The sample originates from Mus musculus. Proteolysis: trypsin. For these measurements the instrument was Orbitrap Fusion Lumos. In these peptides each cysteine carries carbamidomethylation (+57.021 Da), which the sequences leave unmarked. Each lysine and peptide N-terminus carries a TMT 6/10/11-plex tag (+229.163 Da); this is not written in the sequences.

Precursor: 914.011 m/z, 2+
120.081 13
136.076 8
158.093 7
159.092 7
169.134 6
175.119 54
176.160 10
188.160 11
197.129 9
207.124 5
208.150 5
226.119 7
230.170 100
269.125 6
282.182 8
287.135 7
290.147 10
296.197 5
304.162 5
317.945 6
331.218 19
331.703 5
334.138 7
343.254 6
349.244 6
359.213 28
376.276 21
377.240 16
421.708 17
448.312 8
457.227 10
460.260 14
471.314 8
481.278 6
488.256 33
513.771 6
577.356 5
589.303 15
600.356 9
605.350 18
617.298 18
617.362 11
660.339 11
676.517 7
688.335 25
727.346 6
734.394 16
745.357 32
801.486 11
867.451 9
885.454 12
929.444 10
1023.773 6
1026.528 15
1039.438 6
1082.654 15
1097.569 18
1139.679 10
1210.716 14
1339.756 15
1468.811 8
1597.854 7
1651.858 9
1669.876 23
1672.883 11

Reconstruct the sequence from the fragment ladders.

Precursor record: m/z 914.011 | charge 2+ | neutral mass 1826.007 Da.

y ions: C-terminus first, starting mass water plus a proton (19.018):
y1 175.119: +156.101 = R
y2 304.162: +129.043 = E
y 617.362: +313.200 = a gap of unknown composition
y 801.486: +184.124 = a gap consistent with A + L/I
y 1082.654: +281.168 = a gap of unknown composition
y 1139.679: +57.025 = G
y 1210.716: +71.037 = A
y 1339.756: +129.040 = E
y 1468.811: +129.055 = E
Spacing between the final y ion and MH+: 358.20 = E with the terminal +229.16

With a proton (1.007) as the starting point, the b ladder from the N-terminus reads:
b1 359.213: +358.206 = E with the terminal +229.16
b2 488.256: +129.043 = E
b3 617.298: +129.042 = E
b4 688.335: +71.037 = A
b5 745.357: +57.022 = G
b 1026.528: +281.171 = a gap of unknown composition
b 1097.569: +71.041 = A

Joining the ladders at b 1097.569 and y 617.362: 113.09 = L/I

From these steps alone: EEEAG[281.171 Da]AL[313.200 Da]ER. Mass does not tell L from I, so L stands for either.

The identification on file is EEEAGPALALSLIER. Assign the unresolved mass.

281.171 Da is PAL, whose residues add up to 281.174.
313.200 Da is SLI, whose residues add up to 313.200.
The whole peptide comes to 1825.999 Da, against 1826.007 measured.

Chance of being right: 99%
Fragment matches: 230.170 cleaved tag; 175.119 y1; 488.256 b2; 745.357 b5; 359.213 b1; 688.335 b4; 331.218 a1; 1097.569 b9; 617.298 b3; 589.303 a3; 1082.654 y10; 1026.528 b8; 1339.756 y13; 460.260 a2; 1210.716 y12; 617.362 y5; 801.486 y7; 660.339 a4; 1139.679 y11; 1468.811 y14; 282.182 int. PAL; 287.135 y2-17; 226.119 int. AGP; 158.093 y1-17; 727.346 b5-18; 304.162 y2